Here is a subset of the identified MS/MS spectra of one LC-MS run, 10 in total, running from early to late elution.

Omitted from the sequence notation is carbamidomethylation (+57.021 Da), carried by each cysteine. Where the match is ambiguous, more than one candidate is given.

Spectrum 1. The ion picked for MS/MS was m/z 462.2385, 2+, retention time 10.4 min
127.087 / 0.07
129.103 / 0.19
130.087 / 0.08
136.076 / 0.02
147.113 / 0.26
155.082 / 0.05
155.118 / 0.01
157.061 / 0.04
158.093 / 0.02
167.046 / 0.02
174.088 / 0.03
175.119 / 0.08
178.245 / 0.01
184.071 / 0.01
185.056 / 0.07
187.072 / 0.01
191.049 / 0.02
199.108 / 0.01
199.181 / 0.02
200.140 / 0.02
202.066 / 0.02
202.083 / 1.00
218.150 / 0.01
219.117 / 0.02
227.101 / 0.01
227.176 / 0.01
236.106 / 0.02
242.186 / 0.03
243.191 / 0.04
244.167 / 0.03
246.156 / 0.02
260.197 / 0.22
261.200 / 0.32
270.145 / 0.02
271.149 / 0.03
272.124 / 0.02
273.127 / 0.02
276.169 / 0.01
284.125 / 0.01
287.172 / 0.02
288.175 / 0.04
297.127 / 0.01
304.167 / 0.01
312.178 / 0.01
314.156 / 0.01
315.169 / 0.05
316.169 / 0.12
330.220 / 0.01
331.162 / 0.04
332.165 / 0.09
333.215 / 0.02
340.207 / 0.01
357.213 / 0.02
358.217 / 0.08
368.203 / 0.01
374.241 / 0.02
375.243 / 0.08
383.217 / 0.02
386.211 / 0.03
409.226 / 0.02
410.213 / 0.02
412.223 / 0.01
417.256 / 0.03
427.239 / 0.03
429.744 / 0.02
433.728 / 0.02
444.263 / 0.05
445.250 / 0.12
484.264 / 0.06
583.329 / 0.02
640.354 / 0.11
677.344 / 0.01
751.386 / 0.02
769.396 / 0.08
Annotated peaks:
m/z 127.087: a2
m/z 155.082: b2
m/z 158.093: y1-NH3
m/z 175.119: y1
m/z 246.156: y2
m/z 284.125: b3
m/z 383.217: y3
m/z 433.728: y8²⁺
m/z 484.264: y4
m/z 583.329: y5
m/z 640.354: y6
m/z 751.386: y7-H2O
m/z 769.396: y7
Sequence: GPEGVTHAR
Certainty: 90%
Elemental formula: C38H62N14O13; Cleavages seen: 8 of 8

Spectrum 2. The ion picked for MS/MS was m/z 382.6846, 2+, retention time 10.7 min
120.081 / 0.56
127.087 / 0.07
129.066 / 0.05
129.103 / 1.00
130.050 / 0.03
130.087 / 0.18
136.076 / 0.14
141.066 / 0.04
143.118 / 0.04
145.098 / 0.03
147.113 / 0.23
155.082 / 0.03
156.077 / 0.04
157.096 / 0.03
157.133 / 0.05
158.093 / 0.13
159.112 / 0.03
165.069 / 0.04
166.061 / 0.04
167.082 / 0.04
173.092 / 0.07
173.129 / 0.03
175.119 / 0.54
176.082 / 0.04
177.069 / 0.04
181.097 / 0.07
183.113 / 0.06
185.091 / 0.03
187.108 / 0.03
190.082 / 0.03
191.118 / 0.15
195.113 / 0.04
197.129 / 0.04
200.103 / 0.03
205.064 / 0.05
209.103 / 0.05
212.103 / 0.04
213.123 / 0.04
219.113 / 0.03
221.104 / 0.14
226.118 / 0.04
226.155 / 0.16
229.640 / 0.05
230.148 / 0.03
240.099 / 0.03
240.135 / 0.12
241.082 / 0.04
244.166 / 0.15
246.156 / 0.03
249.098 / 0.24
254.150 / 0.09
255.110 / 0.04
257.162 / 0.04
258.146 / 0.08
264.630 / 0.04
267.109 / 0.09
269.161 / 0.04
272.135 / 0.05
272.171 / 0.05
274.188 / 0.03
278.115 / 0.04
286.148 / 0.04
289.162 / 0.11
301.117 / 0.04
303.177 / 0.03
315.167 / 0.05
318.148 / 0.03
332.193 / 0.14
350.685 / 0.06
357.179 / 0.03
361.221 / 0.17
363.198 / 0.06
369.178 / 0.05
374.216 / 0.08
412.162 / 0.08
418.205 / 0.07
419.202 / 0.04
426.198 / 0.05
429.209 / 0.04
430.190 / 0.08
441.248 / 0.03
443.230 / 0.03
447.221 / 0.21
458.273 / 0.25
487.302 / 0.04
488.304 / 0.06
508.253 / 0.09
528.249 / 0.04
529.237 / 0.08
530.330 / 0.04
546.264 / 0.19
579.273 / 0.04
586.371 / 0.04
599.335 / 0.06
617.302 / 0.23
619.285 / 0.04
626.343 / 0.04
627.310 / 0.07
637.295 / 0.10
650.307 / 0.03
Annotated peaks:
m/z 129.103: y1-H2O
m/z 130.087: y1-NH3
m/z 141.066: b2-CH4SO
m/z 147.113: y1
m/z 177.069: a2
m/z 205.064: b2
m/z 254.150: b3-CH4SO
m/z 257.162: y2-H2O
m/z 258.146: y2-NH3
m/z 315.167: y3-NH3
m/z 318.148: b3
m/z 332.193: y3
m/z 350.685: precursor-CH4SO²⁺
m/z 369.178: b4-CH4SO
m/z 426.198: b5-CH4SO
m/z 429.209: y4-H2O
m/z 430.190: y4-NH3
m/z 447.221: y4
Sequence: M(ox)GLDGQK
Certainty: 85%
Elemental formula: C30H53N9O12S; Cleavages seen: 4 of 6

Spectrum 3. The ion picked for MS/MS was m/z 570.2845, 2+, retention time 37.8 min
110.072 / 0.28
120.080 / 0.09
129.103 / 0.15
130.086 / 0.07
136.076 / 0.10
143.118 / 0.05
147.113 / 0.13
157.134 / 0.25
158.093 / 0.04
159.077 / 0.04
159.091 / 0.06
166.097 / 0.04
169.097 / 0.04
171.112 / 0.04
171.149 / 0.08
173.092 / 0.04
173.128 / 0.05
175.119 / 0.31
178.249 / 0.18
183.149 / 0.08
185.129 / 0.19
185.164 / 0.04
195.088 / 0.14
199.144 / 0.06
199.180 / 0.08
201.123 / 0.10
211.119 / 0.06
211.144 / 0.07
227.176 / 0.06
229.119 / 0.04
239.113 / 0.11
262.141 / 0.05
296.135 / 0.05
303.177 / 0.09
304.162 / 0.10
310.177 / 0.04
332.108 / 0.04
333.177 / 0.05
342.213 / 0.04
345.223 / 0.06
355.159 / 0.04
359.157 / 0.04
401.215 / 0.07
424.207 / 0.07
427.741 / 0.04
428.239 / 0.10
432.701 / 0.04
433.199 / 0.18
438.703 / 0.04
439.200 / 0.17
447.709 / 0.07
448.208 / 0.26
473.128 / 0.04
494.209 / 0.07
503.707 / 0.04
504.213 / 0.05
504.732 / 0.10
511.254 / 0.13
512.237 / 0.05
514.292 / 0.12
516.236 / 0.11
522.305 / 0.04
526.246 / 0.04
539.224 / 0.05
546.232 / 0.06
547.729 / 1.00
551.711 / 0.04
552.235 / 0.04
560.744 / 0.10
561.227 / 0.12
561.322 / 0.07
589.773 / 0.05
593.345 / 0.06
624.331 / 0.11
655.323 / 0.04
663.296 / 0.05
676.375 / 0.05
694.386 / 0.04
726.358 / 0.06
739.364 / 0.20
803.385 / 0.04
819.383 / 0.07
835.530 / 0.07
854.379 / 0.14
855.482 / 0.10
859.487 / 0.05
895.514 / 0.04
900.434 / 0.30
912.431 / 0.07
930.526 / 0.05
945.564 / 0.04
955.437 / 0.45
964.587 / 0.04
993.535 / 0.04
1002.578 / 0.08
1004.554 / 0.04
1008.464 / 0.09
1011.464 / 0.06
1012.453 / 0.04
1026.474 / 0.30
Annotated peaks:
m/z 129.103: y1-H2O
m/z 130.086: y1-NH3
m/z 136.076: imm(Y)
m/z 147.113: y1
m/z 157.134: a2
m/z 185.129: b2
m/z 304.162: y5-NH3²⁺
m/z 310.177: y2
m/z 332.108: int. TDD
m/z 504.732: y9-H2O²⁺
m/z 511.254: y4
m/z 516.236: b5
m/z 624.331: y5
m/z 739.364: y6
m/z 854.379: y7
m/z 955.437: y8
m/z 1008.464: y9-H2O
m/z 1026.474: y9
Sequence: IATDDLSNYK
Certainty: 99%
Elemental formula: C49H78N12O19; Cleavages seen: 8 of 9

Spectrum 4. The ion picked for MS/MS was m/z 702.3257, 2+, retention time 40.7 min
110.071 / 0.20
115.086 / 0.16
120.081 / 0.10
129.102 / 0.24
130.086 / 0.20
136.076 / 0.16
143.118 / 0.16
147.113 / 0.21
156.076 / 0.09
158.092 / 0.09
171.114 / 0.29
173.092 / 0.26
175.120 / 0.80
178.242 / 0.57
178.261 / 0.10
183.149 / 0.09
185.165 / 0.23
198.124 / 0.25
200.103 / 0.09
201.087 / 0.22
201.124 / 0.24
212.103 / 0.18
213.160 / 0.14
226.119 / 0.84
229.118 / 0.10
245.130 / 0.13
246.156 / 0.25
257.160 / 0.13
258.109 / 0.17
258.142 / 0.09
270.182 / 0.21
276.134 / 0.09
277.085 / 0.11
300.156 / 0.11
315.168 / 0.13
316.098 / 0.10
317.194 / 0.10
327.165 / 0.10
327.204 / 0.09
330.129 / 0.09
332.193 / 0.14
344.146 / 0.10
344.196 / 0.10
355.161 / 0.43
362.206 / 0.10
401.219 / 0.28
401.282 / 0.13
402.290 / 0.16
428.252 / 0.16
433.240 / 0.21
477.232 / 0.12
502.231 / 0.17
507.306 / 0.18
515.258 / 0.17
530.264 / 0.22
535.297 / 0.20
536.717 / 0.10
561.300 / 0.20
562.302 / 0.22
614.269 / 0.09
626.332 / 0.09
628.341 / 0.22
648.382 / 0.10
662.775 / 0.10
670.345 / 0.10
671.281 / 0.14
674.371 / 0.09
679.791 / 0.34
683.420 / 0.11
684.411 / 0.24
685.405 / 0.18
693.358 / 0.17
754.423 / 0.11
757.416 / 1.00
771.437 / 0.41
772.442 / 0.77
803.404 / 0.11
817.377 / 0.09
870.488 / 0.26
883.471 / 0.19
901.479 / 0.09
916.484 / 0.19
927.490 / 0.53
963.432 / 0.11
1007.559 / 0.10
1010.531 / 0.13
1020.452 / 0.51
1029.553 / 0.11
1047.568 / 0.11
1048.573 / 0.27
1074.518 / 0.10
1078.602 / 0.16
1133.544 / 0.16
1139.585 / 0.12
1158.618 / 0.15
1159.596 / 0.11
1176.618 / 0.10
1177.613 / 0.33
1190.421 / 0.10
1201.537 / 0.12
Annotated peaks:
m/z 158.092: y1-NH3
m/z 173.092: a2
m/z 175.120: y1
m/z 201.087: b2
m/z 330.129: b3
m/z 401.219: y3
m/z 515.258: y4
m/z 628.341: y5
m/z 927.490: y8
m/z 1010.531: y9-CH4SO
m/z 1074.518: y9
Sequence: AEEM(ox)GLELNPER
Certainty: 90%
Elemental formula: C57H94N16O23S; Cleavages seen: 7 of 11

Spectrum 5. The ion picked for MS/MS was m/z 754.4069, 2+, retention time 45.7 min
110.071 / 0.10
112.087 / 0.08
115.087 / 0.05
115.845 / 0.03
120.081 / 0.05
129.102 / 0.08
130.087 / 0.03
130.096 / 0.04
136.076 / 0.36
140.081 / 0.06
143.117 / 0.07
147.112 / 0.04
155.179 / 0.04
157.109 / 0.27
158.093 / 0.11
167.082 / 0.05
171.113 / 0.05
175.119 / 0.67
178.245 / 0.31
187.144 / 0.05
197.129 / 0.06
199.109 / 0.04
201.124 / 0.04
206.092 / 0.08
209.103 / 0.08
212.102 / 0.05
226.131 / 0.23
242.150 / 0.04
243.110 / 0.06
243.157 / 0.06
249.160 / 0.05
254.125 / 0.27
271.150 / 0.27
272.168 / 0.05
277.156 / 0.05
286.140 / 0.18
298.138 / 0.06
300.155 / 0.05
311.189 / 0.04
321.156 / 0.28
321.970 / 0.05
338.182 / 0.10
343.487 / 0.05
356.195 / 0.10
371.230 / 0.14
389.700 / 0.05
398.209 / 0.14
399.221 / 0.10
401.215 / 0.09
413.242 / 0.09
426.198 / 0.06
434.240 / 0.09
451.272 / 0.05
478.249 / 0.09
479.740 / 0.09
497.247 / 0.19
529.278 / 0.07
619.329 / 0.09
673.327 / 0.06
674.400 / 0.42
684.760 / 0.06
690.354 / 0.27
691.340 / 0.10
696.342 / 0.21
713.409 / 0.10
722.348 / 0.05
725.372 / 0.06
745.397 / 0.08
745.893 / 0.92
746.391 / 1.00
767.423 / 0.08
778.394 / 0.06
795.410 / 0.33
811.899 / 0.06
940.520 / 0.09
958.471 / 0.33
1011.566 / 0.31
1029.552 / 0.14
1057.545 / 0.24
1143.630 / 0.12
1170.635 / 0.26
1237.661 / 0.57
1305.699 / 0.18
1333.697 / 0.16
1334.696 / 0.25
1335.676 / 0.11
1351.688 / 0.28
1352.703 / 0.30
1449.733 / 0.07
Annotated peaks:
m/z 112.087: imm(R-NH3)
m/z 136.076: imm(Y)
m/z 157.109: y1-H2O
m/z 158.093: y1-NH3
m/z 175.119: y1
m/z 212.102: int. NP
m/z 243.157: a2
m/z 249.160: int. LY-CO
m/z 254.125: b2-NH3
m/z 271.150: b2
m/z 277.156: int. LY
m/z 298.138: int. PEA
m/z 321.156: y2-NH3
m/z 338.182: y2
m/z 389.700: b7-NH3²⁺
m/z 398.209: b7²⁺
m/z 426.198: int. PEAQ
m/z 434.240: y3-NH3
m/z 451.272: y3
m/z 479.740: b8²⁺
m/z 497.247: b4
m/z 529.278: b9²⁺
m/z 619.329: y10²⁺
m/z 696.342: b6
m/z 713.409: y5
m/z 745.397: precursor-H2O²⁺
m/z 745.893: precursor-NH3²⁺
m/z 746.391: precursor-NH3²⁺ 13C
m/z 778.394: b7-NH3
m/z 795.410: b7
m/z 940.520: y7
m/z 958.471: b8
m/z 1011.566: y8
m/z 1029.552: a9
m/z 1057.545: b9
m/z 1170.635: b10
m/z 1237.661: y10
m/z 1305.699: a11
m/z 1333.697: b11
m/z 1334.696: y11-NH3
m/z 1351.688: y11
m/z 1352.703: y11 13C
Sequence: RNPEAQVYVLYR
Certainty: 99%
Elemental formula: C68H106N20O19; Cleavages seen: 10 of 11

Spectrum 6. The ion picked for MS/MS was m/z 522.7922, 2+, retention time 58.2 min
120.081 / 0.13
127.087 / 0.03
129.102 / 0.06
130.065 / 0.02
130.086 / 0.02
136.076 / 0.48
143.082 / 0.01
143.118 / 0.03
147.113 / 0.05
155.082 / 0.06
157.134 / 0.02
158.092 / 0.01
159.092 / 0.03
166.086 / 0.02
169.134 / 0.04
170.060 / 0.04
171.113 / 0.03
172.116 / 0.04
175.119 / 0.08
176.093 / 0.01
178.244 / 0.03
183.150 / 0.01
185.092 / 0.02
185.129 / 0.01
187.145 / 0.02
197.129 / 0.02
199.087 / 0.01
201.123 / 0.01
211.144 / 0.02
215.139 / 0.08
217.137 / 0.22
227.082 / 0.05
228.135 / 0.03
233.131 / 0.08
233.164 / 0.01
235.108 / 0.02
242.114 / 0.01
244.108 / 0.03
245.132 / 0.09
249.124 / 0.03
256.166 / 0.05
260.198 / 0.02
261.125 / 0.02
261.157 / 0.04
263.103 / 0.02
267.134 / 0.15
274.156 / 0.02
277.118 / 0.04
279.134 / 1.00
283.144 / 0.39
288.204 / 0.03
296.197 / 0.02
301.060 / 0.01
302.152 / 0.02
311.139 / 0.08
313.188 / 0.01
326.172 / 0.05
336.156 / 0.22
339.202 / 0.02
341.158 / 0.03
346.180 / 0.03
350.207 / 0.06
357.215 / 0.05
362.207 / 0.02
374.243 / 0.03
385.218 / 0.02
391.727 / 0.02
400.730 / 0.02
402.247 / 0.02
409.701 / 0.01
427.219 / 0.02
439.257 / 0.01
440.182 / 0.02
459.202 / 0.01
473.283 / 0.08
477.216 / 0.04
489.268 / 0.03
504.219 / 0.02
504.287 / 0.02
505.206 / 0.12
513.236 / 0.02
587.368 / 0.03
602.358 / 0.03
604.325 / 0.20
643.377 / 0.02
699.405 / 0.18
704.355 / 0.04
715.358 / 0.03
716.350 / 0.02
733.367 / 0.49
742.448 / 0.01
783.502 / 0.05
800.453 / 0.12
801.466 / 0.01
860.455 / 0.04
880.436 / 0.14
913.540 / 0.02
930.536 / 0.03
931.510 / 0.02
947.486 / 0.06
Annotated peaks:
m/z 129.102: y1-H2O
m/z 130.086: y1-NH3
m/z 147.113: y1
m/z 217.137: a2
m/z 245.132: b2
m/z 261.157: y2
m/z 346.180: b3
m/z 350.207: y6²⁺
m/z 357.215: y3-NH3
m/z 374.243: y3
m/z 391.727: y7-H2O²⁺
m/z 400.730: y7²⁺
m/z 489.268: y4
m/z 602.358: y5
m/z 699.405: y6
m/z 800.453: y7
m/z 913.540: y8
Sequence: MLTPLDINK
Certainty: 99%
Elemental formula: C46H81N11O14S; Cleavages seen: 8 of 8

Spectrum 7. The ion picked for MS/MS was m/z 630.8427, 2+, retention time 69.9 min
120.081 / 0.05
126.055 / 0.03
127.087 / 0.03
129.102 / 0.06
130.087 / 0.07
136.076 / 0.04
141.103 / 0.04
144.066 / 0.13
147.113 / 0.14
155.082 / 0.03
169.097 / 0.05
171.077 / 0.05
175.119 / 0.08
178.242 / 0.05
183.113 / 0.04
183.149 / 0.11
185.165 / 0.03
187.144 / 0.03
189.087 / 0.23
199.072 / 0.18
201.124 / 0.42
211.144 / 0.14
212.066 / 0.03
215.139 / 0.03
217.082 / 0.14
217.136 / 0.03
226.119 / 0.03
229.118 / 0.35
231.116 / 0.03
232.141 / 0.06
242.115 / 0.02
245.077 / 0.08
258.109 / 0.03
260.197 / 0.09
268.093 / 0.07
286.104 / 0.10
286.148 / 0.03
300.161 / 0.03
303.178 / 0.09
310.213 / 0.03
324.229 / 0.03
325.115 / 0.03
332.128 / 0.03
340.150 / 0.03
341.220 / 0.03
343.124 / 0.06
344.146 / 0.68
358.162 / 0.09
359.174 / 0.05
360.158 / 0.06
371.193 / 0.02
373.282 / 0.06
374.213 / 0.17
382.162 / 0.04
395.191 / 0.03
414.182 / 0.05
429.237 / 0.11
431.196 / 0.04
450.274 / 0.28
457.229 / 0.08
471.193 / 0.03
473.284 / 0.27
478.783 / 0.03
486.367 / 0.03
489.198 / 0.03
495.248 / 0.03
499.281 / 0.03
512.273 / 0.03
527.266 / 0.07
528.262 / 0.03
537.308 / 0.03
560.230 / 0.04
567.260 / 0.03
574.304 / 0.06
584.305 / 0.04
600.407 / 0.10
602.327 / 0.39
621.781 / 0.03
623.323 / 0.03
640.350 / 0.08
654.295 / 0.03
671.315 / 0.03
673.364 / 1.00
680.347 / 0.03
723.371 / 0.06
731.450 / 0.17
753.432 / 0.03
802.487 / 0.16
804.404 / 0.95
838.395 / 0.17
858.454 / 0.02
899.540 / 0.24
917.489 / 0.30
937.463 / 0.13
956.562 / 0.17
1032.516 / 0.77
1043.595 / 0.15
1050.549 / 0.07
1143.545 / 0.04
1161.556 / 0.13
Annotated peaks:
m/z 129.102: y1-H2O
m/z 130.087: y1-NH3
m/z 136.076: imm(Y)
m/z 147.113: y1
m/z 183.149: a2
m/z 211.144: b2
m/z 260.197: y2
m/z 324.229: b3
m/z 537.308: y4
m/z 574.304: y10²⁺
m/z 723.371: y6
m/z 838.395: y7
m/z 937.463: y8
m/z 1050.549: y9
Sequence: LPLVDADYNLK
Certainty: 90%
Other candidates: DTSGPAMNILIK via the M+1 peak (confidence 5%)
The evidence is split between these peptides.
Elemental formula: C58H93N13O18; Cleavages seen: 8 of 10
Probable co-eluting peptide: VEDLMAEVAAGR (2+, m/z 630.82): y1 175.119, b2 229.118, y2 232.141, y3 303.178, b3 344.146, y4 374.213, b4 457.229, y5 473.284, y6 602.327, y7 673.364, y8 804.404, y9 917.489, y10 1032.516, y11 1161.556

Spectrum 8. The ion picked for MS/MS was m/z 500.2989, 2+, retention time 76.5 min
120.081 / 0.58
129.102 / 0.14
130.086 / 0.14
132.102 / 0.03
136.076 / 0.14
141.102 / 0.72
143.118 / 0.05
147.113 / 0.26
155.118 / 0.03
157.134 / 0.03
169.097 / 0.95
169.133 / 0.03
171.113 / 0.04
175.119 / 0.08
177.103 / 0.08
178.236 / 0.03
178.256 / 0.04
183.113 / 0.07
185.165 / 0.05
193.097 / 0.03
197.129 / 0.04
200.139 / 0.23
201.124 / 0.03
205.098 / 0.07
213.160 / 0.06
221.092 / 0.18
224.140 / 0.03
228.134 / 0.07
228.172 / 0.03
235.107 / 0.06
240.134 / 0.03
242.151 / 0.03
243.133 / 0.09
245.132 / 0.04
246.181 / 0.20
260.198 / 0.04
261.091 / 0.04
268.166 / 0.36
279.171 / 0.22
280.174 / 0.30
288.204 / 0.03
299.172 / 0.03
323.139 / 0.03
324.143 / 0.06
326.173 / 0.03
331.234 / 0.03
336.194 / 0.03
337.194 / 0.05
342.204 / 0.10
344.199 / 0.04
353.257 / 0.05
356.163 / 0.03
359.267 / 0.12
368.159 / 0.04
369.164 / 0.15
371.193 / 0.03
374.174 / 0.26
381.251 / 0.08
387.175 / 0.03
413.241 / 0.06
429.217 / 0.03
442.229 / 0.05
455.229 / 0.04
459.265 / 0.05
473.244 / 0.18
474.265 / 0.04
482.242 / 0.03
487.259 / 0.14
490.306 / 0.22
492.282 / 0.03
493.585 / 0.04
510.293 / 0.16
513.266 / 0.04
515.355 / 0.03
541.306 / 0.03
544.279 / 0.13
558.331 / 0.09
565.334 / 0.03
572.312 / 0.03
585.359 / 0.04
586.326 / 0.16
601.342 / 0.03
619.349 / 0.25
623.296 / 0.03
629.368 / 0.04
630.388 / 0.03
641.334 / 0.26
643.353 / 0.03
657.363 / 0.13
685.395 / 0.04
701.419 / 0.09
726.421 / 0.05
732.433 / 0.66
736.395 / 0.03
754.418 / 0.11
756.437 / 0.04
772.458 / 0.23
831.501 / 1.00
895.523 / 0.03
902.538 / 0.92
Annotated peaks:
m/z 129.102: y1-H2O
m/z 130.086: y1-NH3
m/z 147.113: y1
m/z 200.139: a2
m/z 228.134: b2
m/z 260.198: y2
m/z 299.172: b3
m/z 331.234: y3
m/z 342.204: y7-H2O²⁺
m/z 515.355: y5
m/z 630.388: y6
m/z 701.419: y7
m/z 772.458: y8
Sequence: NLAADLAALK
Certainty: 90%
Elemental formula: C44H78N12O14; Cleavages seen: 7 of 9

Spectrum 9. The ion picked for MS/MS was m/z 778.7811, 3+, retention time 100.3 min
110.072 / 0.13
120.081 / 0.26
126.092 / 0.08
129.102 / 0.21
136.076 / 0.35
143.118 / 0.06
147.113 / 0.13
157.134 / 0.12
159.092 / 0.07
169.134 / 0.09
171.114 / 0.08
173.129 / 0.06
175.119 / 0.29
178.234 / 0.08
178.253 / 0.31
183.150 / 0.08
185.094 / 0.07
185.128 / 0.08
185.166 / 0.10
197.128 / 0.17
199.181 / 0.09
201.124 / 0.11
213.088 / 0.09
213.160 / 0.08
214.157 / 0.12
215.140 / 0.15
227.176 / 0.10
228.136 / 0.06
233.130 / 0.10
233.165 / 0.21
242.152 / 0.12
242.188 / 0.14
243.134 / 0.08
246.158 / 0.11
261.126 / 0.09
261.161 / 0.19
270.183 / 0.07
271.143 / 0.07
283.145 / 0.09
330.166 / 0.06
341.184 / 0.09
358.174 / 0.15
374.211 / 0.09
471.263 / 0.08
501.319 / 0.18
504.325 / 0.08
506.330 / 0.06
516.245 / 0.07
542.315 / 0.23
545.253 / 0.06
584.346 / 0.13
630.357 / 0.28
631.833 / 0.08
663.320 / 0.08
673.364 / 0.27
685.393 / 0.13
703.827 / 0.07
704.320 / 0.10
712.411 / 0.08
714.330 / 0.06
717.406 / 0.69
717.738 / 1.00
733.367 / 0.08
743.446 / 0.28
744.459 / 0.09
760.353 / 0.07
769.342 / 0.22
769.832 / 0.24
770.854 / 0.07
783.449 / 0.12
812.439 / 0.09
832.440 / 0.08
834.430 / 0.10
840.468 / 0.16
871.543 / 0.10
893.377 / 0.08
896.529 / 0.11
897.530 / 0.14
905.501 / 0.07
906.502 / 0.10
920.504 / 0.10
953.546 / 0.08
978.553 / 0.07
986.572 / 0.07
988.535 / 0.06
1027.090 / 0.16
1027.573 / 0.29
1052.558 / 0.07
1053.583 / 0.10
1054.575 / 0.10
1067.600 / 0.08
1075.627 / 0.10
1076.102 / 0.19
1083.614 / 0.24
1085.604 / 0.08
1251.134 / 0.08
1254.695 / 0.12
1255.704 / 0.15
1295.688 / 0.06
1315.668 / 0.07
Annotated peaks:
m/z 136.076: imm(Y)
m/z 157.134: a2
m/z 175.119: y1
m/z 185.128: b2
m/z 242.152: int. AIG
m/z 341.184: int. PDK
m/z 374.211: int. PYI
m/z 471.263: int. PPYI
m/z 501.319: y5
m/z 542.315: y10²⁺
m/z 584.346: int. PPYII
m/z 630.357: y6
m/z 712.411: int. PPYIIQ
m/z 717.406: y20³⁺
m/z 717.738: y20³⁺ 13C
m/z 743.446: y7
m/z 840.468: y16²⁺
m/z 871.543: y8
m/z 896.529: b8
m/z 978.553: y18²⁺
m/z 986.572: y9
m/z 988.535: b19²⁺
m/z 1027.090: y19²⁺
m/z 1075.627: y20²⁺
m/z 1083.614: y10
m/z 1254.695: y12
m/z 1255.704: y12 13C
Sequence: LAPPYIIQAIGNPDKLEAAALR
Certainty: 99%
Elemental formula: C107H176N28O30; Cleavages seen: 14 of 21

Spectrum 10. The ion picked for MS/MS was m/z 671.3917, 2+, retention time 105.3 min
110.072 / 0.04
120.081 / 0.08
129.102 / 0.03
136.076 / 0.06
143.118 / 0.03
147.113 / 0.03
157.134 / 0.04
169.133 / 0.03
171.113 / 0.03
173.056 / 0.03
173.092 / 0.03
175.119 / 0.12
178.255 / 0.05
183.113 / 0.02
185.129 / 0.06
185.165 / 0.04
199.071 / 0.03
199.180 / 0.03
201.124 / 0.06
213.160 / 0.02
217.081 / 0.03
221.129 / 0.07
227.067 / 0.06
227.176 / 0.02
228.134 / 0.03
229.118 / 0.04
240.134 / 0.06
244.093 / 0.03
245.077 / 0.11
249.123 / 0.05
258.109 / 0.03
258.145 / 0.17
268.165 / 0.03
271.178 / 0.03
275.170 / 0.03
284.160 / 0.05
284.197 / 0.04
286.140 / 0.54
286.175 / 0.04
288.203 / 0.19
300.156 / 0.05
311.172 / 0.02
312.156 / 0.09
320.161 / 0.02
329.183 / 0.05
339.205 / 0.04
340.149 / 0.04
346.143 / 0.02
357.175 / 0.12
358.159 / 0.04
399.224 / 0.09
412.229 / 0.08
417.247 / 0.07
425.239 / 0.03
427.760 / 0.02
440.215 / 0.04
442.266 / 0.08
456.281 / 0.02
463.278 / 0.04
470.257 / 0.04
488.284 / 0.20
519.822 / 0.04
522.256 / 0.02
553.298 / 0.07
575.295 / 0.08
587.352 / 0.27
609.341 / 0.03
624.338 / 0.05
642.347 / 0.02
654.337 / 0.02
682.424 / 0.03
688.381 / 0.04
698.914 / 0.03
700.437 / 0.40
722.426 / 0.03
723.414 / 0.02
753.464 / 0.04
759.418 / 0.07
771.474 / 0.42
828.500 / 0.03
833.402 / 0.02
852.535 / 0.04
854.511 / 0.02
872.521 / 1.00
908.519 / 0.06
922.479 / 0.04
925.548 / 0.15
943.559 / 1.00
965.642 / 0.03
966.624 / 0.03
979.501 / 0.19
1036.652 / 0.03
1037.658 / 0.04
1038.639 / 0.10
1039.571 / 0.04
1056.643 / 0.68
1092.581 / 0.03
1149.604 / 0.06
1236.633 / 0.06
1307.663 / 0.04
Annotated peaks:
m/z 143.118: int. GI-CO
m/z 157.134: int. LA-CO
m/z 171.113: int. GI
m/z 173.056: b2
m/z 173.092: int. AT
m/z 175.119: y1
m/z 185.129: int. LA
m/z 185.165: int. LV-CO
m/z 199.180: int. IL-CO
m/z 213.160: int. LV
m/z 227.176: int. IL
m/z 258.145: a3
m/z 268.165: int. LAT-H2O
m/z 271.178: y2-NH3
m/z 284.197: int. GIL
m/z 286.140: b3
m/z 286.175: int. LAT
m/z 288.203: y2
m/z 300.156: int. VAE
m/z 399.224: b4
m/z 417.247: y3
m/z 427.760: y8-H2O²⁺
m/z 442.266: a5
m/z 463.278: y9-H2O²⁺
m/z 470.257: b5
m/z 488.284: y4
m/z 519.822: y10-H2O²⁺
m/z 553.298: b6-H2O
m/z 587.352: y5
m/z 624.338: b7-H2O
m/z 642.347: b7
m/z 682.424: y6-H2O
m/z 700.437: y6
m/z 753.464: y7-H2O
m/z 771.474: y7
m/z 872.521: y8
m/z 943.559: y9
m/z 1038.639: y10-H2O
m/z 1056.643: y10
Sequence: DGILATALVAELR
Certainty: 99%
Elemental formula: C59H104N16O19; Cleavages seen: 11 of 12
Probable co-eluting peptide: EDIVTFASGIGYAIYHQK (3+, m/z 671.34): y1 147.113, b2 245.077, y2 275.170, b3 358.159, y3 412.229, y4 575.295, y5 688.381, y6 759.418, y7 922.479, y8 979.501, y9 1092.581, y10 1149.604, y11 1236.633

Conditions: The specimen is from Moorella thermoacetica ATCC 39073. Conditions of this sample: strain: ATCC 39073. Digestion enzyme: trypsin. Which instrument and fragmentation? Orbitrap Fusion Lumos and HCD.